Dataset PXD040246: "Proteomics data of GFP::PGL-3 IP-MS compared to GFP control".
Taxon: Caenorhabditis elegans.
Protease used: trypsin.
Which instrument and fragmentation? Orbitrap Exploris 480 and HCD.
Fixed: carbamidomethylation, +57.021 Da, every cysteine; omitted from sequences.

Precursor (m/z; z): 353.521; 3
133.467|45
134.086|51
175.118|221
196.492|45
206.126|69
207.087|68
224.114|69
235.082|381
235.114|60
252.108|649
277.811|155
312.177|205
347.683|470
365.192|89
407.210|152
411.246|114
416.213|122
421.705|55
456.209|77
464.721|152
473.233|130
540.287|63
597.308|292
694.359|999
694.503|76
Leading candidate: INHPGEVHR
Confidence: secure
PTMs: none
Elemental formula: C45H71N17O13
Calculated monoisotopic mass: 1057.5417 Da
Explained intensity: 82%
Protein: Probable histone-binding protein rba-1 (rba-1, P90917)
Location: 116-124
Order not fixed by the main ion series: none
Peak identities:
ion	m/z
y1 +R	175.118
y2 +H	312.177
y3 +V	411.246
y3(2+)	206.126
y4 +E	540.287
y5 +G	597.308
y6 +P	694.359
y6(2+)	347.683
y7(2+) +H	416.213
y7(3+)	277.811
y8(2+) +N	473.233
b3 +INH	365.192
y7-H2O(2+)	407.210
y8-NH3(2+)	464.721
internal NH-CO	224.114
internal NH	252.108